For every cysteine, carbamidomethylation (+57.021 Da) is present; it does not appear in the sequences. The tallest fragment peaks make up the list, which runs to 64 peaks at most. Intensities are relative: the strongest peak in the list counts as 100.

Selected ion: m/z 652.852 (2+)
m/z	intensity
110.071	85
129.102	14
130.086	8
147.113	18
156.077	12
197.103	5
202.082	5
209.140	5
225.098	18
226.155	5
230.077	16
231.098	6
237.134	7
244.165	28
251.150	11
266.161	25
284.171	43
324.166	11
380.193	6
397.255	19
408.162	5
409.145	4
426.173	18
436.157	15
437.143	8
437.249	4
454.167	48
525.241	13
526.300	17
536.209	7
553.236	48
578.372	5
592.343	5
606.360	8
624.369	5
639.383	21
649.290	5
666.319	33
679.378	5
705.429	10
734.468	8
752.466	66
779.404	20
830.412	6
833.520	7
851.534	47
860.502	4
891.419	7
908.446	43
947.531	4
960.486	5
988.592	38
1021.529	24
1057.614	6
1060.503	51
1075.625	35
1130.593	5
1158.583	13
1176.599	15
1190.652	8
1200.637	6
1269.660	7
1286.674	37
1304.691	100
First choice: NDSHVLIELHK
Reliability: 0.99
PTMs: none
Chemical formula: C57H93N17O18
Monoisotopic mass: 1303.6884 Da
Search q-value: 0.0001
Neutral mass: 1303.689 Da
Residues whose order the peaks leave open: none
Fragment annotation:
110.071	85	Imm-H
129.102	14	y1-H2O
130.086	8	y1-NH3
147.113	18	y1
156.077	12	?
197.103	5	int(SH-CO)
202.082	5	a2
209.140	5	int(HV-CO)
225.098	18	int(SH)
226.155	5	?
230.077	16	b2
231.098	6	?
237.134	7	int(HV)
244.165	28	?
251.150	11	int(LH)
266.161	25	y2-H2O
284.171	43	y2
324.166	11	int(SHV)
380.193	6	int(ELH)
397.255	19	y3
408.162	5	?
409.145	4	?
426.173	18	a4
436.157	15	b4-H2O
437.143	8	b4-NH3
437.249	4	int(SHVL)
454.167	48	b4
525.241	13	a5
526.300	17	y4
536.209	7	b5-NH3
553.236	48	b5
578.372	5	?
592.343	5	?
606.360	8	?
624.369	5	?
639.383	21	y5
649.290	5	b6-NH3
666.319	33	b6
679.378	5	?
705.429	10	?
734.468	8	?
752.466	66	y6
779.404	20	b7
830.412	6	?
833.520	7	y7-H2O
851.534	47	y7
860.502	4	?
891.419	7	b8-NH3
908.446	43	b8
947.531	4	?
960.486	5	?
988.592	38	y8
1021.529	24	b9
1057.614	6	y9-H2O
1060.503	51	?
1075.625	35	y9
1130.593	5	a10
1158.583	13	b10
1176.599	15	?
1190.652	8	y10
1200.637	6	?
1269.660	7	?
1286.674	37	?
1304.691	100	parent

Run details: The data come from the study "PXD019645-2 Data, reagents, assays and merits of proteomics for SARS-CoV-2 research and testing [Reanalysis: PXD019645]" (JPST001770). For digestion, trypsin was used. The peptides were measured on Orbitrap Fusion Lumos.